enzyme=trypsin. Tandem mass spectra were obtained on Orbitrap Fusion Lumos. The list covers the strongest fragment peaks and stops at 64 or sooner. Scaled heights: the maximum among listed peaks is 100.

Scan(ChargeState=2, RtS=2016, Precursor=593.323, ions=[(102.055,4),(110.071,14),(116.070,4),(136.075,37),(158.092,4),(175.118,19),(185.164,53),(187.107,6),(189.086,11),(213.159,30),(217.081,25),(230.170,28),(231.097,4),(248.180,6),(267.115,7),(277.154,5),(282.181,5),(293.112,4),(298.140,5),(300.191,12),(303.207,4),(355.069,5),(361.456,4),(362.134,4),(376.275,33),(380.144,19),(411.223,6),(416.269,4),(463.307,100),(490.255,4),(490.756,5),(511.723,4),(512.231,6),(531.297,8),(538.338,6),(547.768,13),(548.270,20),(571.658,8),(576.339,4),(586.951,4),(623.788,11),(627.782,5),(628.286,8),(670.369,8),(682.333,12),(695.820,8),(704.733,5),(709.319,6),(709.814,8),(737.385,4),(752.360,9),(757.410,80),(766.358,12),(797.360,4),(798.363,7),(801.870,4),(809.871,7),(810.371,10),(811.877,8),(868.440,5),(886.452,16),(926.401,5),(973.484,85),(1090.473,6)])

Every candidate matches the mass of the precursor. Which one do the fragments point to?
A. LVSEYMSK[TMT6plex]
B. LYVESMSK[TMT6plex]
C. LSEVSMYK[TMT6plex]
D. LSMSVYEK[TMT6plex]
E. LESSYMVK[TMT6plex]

A = LVSEYMSK[TMT6plex]. Matched b and y ion counts: 8 for A, 4 for B, 4 for C, 2 for D and 2 for E.

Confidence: 98%
Marked peaks:
  102.055 Imm-E
  136.075 Imm-Y
  185.164 a2
  187.107 int VS
  189.086 int SE-CO
  213.159 b2
  217.081 int SE
  230.170 tag ion
  282.181 b3-H2O
  293.112 int EY
  300.191 b3
  362.134 int SEY-H2O
  376.275 y1
  380.144 int SEY
  411.223 b4-H2O
  463.307 y2
  576.339 y3-H2O
  757.410 y4
  810.371 b7
  868.440 y5-H2O
  886.452 y5
  973.484 y6